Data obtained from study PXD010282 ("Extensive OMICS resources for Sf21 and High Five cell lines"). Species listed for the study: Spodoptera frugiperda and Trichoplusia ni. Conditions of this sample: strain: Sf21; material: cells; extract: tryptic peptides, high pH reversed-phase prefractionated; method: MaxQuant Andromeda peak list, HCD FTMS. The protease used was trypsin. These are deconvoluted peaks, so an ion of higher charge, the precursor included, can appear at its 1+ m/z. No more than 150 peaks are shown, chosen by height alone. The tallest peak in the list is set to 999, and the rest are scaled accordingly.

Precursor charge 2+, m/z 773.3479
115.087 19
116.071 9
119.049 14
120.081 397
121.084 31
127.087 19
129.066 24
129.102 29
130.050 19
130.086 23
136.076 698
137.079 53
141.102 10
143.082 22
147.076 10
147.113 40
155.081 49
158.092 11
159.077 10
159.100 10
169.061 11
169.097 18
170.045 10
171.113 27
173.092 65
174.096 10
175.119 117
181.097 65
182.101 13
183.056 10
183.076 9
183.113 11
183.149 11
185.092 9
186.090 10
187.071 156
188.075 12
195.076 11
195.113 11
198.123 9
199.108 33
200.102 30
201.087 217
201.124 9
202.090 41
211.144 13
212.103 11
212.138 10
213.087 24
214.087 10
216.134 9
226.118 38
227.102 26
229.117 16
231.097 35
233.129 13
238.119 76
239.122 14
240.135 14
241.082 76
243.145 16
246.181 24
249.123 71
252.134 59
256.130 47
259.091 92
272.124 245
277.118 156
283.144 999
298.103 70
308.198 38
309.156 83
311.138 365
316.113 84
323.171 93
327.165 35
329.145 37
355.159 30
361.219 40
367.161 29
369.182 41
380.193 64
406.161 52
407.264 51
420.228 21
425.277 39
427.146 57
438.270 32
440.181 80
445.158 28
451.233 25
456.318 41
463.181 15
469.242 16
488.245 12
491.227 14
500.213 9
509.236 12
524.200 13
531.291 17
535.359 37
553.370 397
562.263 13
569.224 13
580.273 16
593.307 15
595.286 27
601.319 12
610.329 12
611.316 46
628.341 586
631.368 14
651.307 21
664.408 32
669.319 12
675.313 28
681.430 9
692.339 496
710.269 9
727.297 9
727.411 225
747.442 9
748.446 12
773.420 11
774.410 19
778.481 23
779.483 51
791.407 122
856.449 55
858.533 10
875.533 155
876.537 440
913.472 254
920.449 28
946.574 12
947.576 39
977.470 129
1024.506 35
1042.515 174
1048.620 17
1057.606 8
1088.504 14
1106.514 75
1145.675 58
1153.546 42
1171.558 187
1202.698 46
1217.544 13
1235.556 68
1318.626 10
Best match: YFEEGEVPSM(+15.99)SVR (firm, 99%)
PTMs: oxidation on M10
Calculated mass: 1544.6817 Da
Precursor error: -0.3 ppm
Backbone bonds with an ion: 9 of 12
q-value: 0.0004
Protein match: Interferon-related developmental regulator 1 isoform X1 (LOC118280524, A0A2H1V9B4)
Position in protein: 416-428
Protein's organism: Spodoptera frugiperda
Precursor neutral mass: 1544.681 Da
Order not fixed by the main ion series: Y1-F2, S9-M10, S11-V12
Ion assignments: [(175.119, "y1"), (361.219, "y3"), (595.286, "y5"), (692.339, "y6"), (791.407, "y7"), (920.449, "y8"), (977.470, "y9"), (1106.514, "y10"), (1235.556, "y11"), (311.138, "b2"), (440.181, "b3"), (569.224, "b4"), (158.092, "y1-NH3"), (491.227, "y4-NH3"), (531.291, "y5-CH4SO"), (628.341, "y6-CH4SO"), (675.313, "y6-NH3"), (727.411, "y7-CH4SO"), (856.449, "y8-CH4SO"), (913.472, "y9-CH4SO"), (1042.515, "y10-CH4SO"), (1088.504, "y10-H2O"), (1171.558, "y11-CH4SO"), (1217.544, "y11-H2O"), (1318.626, "y12-CH4SO"), (283.144, "a2"), (298.103, "int. EEG-H2O"), (316.113, "int. EEG"), (406.161, "int. FEE"), (445.158, "int. EEGE"), (463.181, "int. FEEG"), (120.081, "F immonium"), (136.076, "Y immonium"), (121.084, "F immonium isotope"), (137.079, "Y immonium isotope")]